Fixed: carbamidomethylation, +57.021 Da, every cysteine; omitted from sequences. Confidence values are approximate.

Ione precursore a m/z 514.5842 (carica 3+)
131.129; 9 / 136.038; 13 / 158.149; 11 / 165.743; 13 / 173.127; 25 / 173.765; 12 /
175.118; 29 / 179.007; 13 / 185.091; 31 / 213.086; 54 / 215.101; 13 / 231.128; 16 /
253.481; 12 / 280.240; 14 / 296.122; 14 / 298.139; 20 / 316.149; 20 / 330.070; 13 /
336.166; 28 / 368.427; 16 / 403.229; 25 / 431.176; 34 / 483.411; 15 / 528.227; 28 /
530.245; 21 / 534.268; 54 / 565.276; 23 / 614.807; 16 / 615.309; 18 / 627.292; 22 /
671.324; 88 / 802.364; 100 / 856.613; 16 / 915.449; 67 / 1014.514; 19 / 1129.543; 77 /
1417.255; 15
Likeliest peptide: PDTVDVIMHMLDR - near certain
Modified residues: none
Chemical formula: C65H108N18O21S2
Calculated monoisotopic mass: 1540.7378 Da
Intensity explained: 77%
Bond coverage: 10 of 12
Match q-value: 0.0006
Fragment assignments: y1 at 175.12; a2 at 185.09; b2 at 213.09; VD internal at 215.10; b3-H2O at 296.12; DTV-H2O internal at 298.14; DTV internal at 316.15; y5++ at 336.17; y3 at 403.23; DTVD internal at 431.18; b5 at 528.23; y4 at 534.27; y9++ at 565.28; y10++ at 614.81; y10++ M+1 at 615.31; b6 at 627.29; y5 at 671.32; y6 at 802.36; y7 at 915.45; y8 at 1014.51; y9 at 1129.54

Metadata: Organism(s): Mus musculus. Sample conditions: material: neutrophils; treatment: fMLP; bait GST-Rac1-G15A; extract: GST-Rac1-G15A pull-down, high-pH reversed-phase fractions. enzyme=trypsin. Instrument and fragmentation method: Orbitrap Fusion Lumos, HCD.